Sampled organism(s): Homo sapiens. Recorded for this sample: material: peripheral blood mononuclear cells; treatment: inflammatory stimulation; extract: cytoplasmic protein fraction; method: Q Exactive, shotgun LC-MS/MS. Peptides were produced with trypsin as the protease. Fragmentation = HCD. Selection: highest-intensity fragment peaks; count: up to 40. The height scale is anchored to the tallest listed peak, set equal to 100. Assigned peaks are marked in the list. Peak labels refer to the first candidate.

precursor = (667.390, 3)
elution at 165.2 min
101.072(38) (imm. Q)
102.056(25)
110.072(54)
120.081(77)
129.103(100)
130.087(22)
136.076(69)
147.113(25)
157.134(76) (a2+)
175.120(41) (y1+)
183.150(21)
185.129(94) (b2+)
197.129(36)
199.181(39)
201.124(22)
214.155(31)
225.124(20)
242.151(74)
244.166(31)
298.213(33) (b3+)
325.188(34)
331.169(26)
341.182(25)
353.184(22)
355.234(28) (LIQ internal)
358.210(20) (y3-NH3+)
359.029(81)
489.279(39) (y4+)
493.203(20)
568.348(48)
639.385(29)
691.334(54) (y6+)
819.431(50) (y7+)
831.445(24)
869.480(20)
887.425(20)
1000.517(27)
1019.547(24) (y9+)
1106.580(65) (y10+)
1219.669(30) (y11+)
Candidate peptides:
  LALIQLQISSIKSDNVTR via the M+1 peak (confidence 90%)
Modified residues: none | Elemental formula: C87H155N25O28 | Species: Homo sapiens | Neutral mass: 1999.148 Da (M+1 peak)